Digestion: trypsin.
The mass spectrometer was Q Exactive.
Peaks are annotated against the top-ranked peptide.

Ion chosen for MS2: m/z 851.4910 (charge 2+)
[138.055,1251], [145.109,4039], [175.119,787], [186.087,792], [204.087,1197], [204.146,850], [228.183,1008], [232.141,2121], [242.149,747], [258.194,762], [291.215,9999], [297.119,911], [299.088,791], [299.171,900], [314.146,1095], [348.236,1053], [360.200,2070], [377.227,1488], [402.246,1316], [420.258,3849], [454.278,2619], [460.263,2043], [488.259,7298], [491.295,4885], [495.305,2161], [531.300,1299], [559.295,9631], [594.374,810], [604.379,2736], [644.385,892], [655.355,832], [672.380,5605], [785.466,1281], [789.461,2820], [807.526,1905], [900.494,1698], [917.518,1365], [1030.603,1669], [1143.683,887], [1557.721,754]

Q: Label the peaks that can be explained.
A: 291.215 y(1), 420.258 y(2), 491.295 y(3), 604.379 y(4), 789.461 y(6), 917.518 y(7), 1030.603 y(8), 1143.683 y(9), 232.141 b(1), 360.200 b(2), 488.259 b(3), 559.295 b(4), 672.380 b(5), 785.466 b(6), 402.246 y(2)-H2O, 900.494 y(7)-NH3, 655.355 b(5)-NH3, 204.146 a(1), 460.263 a(3), 531.300 a(4), 644.385 a(5), 186.087 internal QG, 242.149 internal LQ, 299.171 internal LQG, 314.146 internal QGQ, 145.109 intact tag

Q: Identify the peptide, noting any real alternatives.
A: {"(+144.10)-SQQALLQGQLAEK(+144.10)": "almost certain"}

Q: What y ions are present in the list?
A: y1, y2, y3, y4, y6, y7, y8 and y9.

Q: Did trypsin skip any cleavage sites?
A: None.

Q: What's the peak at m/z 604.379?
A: The ion y(4) gives the peak at m/z 604.379; it corresponds to the last 4 residues (LAEK), charge 1+.

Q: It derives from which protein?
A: General vesicular transport factor p115 (Uso1, Q9Z1Z0), residues 744 to 756.